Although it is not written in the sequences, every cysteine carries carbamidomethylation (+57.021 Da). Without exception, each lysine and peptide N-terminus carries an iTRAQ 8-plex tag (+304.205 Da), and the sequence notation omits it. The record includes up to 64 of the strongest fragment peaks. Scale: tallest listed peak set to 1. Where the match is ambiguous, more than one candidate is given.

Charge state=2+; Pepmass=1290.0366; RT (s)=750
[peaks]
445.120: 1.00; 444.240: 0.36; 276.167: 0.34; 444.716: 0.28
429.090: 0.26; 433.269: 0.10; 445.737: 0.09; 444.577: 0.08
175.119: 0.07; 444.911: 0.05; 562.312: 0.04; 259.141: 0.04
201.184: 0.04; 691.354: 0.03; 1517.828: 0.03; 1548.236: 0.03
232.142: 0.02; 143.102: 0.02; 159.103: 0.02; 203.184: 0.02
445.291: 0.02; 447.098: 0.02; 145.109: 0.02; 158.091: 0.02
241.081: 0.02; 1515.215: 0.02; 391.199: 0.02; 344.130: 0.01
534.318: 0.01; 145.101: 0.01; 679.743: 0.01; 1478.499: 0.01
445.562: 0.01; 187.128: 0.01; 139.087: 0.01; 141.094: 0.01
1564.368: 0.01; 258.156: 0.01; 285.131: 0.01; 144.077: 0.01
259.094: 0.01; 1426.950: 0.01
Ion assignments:
y(1) +R: 175.119
y(2) +T: 276.167
y(3) +D: 391.199
b(1) +Q: 433.269
b(2) +E: 562.312
b(3) +E: 691.354
y(1)-NH3: 158.091
y(2)-H2O: 258.156
y(2)-NH3: 259.141
a(2): 534.318
Top hit: QEEM[+15.9949]NSQQEEEEM[+15.9949]ETDTR - 0.90
Formula: C92[13C]7H159N28[15N]O47S2 | Theoretical neutral mass: 2578.0590 Da | Precursor error: -0.1 ppm | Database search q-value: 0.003 | Source protein: Splicing factor 3b, subunit 2 (Predicted), isoform CRA_a (Sf3b2, A6HZ38) | Residues: 267-284 | Neutral mass: 2578.059 Da | Order not shown by the fragments: M4-T15

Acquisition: Organism: Rattus rattus. Sample conditions: material: INS-1E insulinoma cells; strain: INS-1E. Cleavage enzyme: trypsin. Fragmentation: HCD; instrument: LTQ Orbitrap Velos.